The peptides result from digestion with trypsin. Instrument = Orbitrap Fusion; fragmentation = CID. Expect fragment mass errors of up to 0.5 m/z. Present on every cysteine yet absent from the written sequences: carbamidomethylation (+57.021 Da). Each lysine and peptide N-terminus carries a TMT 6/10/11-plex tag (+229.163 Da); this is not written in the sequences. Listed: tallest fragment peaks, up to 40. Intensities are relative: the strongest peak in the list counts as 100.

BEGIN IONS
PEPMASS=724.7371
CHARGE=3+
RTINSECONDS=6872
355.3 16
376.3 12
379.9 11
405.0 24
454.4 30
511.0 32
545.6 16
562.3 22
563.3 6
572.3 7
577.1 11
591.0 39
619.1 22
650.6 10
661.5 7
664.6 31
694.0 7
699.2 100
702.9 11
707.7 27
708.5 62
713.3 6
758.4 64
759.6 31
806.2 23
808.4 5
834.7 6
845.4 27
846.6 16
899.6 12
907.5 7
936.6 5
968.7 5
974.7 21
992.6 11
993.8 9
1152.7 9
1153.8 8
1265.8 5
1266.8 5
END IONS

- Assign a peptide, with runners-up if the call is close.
  DNLHVVLCFSPVGEK
Assignment confidence: 99%

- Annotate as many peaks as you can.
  {"y(1)": 376.3, "y(3)": 562.3, "y(4)": 661.5, "y(5)": 758.4, "y(5) 2+": 379.9, "y(6)": 845.4, "y(7)": 992.6, "y(8)": 1152.7, "y(8) 2+": 577.1, "y(9)": 1265.8, "b(3)": 572.3, "b(4) 2+": 355.3, "b(5)": 808.4, "b(5) 2+": 405.0, "b(6)": 907.5, "b(6) 2+": 454.4, "b(7) 2+": 511.0, "b(8) 2+": 591.0, "b(9) 2+": 664.6, "b(10) 2+": 707.7, "b(12) 2+": 806.2, "b(13) 2+": 834.7, "y(3) iso1": 563.3, "y(5) iso1": 759.6, "y(6) iso1": 846.6, "y(8) iso1": 1153.8, "y(9) iso1": 1266.8}

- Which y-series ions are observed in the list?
  y1, y3, y4, y5, y6, y7, y8 and y9.

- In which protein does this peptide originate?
  Dynein heavy chain 8 (PAPYR_5947, A0ABQ8ULL9), residues 2644 to 2658.